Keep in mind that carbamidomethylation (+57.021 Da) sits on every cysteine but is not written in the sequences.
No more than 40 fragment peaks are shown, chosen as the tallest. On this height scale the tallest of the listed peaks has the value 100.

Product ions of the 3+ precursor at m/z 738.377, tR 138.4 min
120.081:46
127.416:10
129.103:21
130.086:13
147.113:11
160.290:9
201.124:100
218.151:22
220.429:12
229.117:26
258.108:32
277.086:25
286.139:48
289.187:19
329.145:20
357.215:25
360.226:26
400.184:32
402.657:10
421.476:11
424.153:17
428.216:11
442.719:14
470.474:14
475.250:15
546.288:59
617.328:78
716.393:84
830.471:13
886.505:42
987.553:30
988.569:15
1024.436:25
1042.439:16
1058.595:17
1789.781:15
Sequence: DLGVM[+15.9949]EFFSIATGIVAADAAAK [confident, 99%]
Modified residues: oxidation on M5; Elemental formula: C99H157N23O32S; Calculated mass: 2212.1086 Da; Bonds covered: 14 of 21; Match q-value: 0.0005; Measured neutral mass: 2212.109 Da; Stretches of unproven order: D1-L2, V4-S9, G13-I14
Marked peaks: imm(F) = 120.081 | y1-H2O = 129.103 | y1-NH3 = 130.086 | y1 = 147.113 | a2 = 201.124 | y2 = 218.151 | b2 = 229.117 | internal AAD = 258.108 | internal M[+15.9949]E = 277.086 | b3 = 286.139 | y3 = 289.187 | internal AADA = 329.145 | y4 = 360.226 | internal M[+15.9949]EF = 424.153 | y5 = 475.250 | y6 = 546.288 | y7 = 617.328 | y8 = 716.393 | y10 = 886.505 | y11 = 987.553 | b9-H2O = 1024.436 | b9 = 1042.439 | y12 = 1058.595

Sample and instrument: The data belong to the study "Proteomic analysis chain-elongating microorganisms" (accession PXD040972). Sample details: organism: Clostridium kluyveri-dominated enrichment culture; material: cell pellet; medium: mineral medium. Protease used: trypsin. For these measurements the instrument was Q Exactive and fragmentation was done by HCD.